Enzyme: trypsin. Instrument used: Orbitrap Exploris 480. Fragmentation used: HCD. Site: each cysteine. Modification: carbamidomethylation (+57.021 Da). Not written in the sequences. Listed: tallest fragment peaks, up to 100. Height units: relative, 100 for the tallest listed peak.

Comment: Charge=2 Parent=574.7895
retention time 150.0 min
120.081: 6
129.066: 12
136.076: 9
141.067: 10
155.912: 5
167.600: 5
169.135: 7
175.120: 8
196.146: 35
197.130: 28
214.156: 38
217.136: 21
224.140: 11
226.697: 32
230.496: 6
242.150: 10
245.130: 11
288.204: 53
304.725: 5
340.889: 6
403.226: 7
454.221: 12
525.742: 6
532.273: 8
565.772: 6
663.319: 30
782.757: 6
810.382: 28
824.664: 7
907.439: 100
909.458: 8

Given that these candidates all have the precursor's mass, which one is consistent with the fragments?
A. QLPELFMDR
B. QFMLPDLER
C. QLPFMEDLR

Pick C, QLPFMEDLR. Matching b and y ions: 5 for A, 2 for B and 9 for C.

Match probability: 99%
Fragment ions: [(120.081, "imm(F)"), (175.120, "y_1"), (214.156, "a_2"), (217.136, "PF-CO internal"), (224.140, "b_2-H2O"), (242.150, "b_2"), (245.130, "PF internal"), (288.204, "y_2"), (403.226, "y_3"), (454.221, "y_7²⁺"), (532.273, "y_4"), (663.319, "y_5"), (810.382, "y_6"), (907.439, "y_7")]